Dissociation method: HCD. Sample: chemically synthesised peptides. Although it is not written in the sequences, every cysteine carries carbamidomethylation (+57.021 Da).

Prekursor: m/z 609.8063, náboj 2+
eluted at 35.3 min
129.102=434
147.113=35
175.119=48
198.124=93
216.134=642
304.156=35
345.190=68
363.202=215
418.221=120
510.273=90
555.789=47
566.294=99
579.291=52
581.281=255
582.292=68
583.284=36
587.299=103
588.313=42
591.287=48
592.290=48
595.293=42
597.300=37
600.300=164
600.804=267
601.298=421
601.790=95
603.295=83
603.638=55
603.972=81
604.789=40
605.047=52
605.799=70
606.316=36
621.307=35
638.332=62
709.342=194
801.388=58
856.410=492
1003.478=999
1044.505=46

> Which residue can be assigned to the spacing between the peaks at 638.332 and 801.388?
For a gap of 163.056, the match is tyrosine (Y), with residue mass 163.063.

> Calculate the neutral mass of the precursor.
The neutral mass is 1217.598 Da, from (m/z − 1.00728) × 2.

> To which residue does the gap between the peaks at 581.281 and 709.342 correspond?
Spacing 128.061 -> glutamine (Q), residue mass 128.059.

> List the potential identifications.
{"SKFFQYGWR": "99%"}

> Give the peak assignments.
175.12 y1; 418.22 y3; 581.28 y4; 709.34 y5; 856.41 y6; 1003.48 y7; 566.29 y8++; 216.13 b2; 363.20 b3; 510.27 b4; 638.33 b5; 801.39 b6; 1044.51 b8; 198.12 b2-H2O; 345.19 b3-H2O; 621.31 b5-NH3; 600.80 p-H2O++; 601.30 p-NH3++

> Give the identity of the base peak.
You are looking at y7 at m/z 1003.478, which corresponds to the last 7 residues (FFQYGWR), charge 1+.

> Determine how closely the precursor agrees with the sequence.
The theoretical value, m/z 609.8064, yields a relative error of -0.1 ppm.

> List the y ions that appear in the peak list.
y1, y3, y4, y5, y6, y7 and y8.